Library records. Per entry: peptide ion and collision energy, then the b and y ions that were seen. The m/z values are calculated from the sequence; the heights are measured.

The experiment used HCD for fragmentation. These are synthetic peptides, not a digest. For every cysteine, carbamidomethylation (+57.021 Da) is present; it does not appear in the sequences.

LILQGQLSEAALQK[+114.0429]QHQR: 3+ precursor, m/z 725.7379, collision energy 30
175.119[110] y1
227.175[460] b2
303.178[90] y2
340.259[50] b3
440.236[90] y3
561.810[30] y8++
568.295[120] y4
597.329[90] y9++
661.850[70] y10++
705.366[290] y11++
761.908[220] y12++
810.433[110] y5
825.937[130] y13++
854.448[1000] y14++
918.477[360] y15++
938.492[140] y6
975.019[690] y16++
1031.561[50] y17++
1122.613[120] y8
1193.650[80] y9
1322.692[40] y10
1409.724[80] y11

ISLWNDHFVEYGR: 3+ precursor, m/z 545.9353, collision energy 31
175.119[30] y1
201.123[210] b2
232.140[60] y2
395.204[150] y3
454.225[140] y7++
511.738[60] y8++
524.246[170] y4
568.760[330] y9++
623.315[230] y5
661.799[800] y10++
718.341[590] y11++
761.857[1000] y12++
770.383[290] y6
907.442[200] y7
1022.469[130] y8
1136.512[220] y9
1322.591[50] y10

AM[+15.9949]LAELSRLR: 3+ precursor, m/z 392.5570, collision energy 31
175.119[180] y1
219.080[70] b2
266.172[10] y4++
288.203[50] y2
322.714[90] y5++
387.235[80] y6++
422.754[480] y7++
479.296[1000] y8++
531.336[20] y4
552.813[70] y9++
773.463[20] y6
844.500[20] y7

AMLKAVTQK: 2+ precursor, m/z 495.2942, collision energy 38
147.113[1000] y1
203.085[470] b2
275.171[150] y2
316.169[100] b3
337.713[90] y6++
376.219[420] y3
394.255[100] y7++
475.287[160] y4
515.301[150] b5
546.325[620] y5
614.369[160] b6
674.420[490] y6
787.504[350] y7

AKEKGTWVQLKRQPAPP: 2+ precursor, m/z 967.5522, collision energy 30
200.139[247] b2
329.182[630] b3
457.277[329] b4
514.298[205] b5
615.346[274] b6
665.373[1000] y6
793.468[671] y7
801.425[411] b7
803.465[658] y14++
867.986[534] y15++
900.494[603] b8
906.552[493] y8
932.034[192] y16++
1034.611[904] y9
1133.679[808] y10
1141.636[301] b10
1269.731[397] b11
1319.758[699] y11
1420.806[384] y12
1477.827[904] y13

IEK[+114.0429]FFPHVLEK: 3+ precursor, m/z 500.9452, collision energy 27
147.113[310] y1
243.134[540] b2
276.155[130] y2
313.187[80] y5++
361.713[380] y6++
389.239[270] y3
390.208[90] b5++
435.248[130] y7++
485.272[220] b3
488.308[270] y4
507.264[130] b7++
508.782[150] y8++
556.798[160] b8++
613.340[70] b9++
625.367[200] y5
629.851[950] y9++
632.340[110] b4
677.861[100] b10++
694.372[820] y10++
722.420[1000] y6
779.409[120] b5
869.488[310] y7
1016.556[290] y8
1112.589[90] b8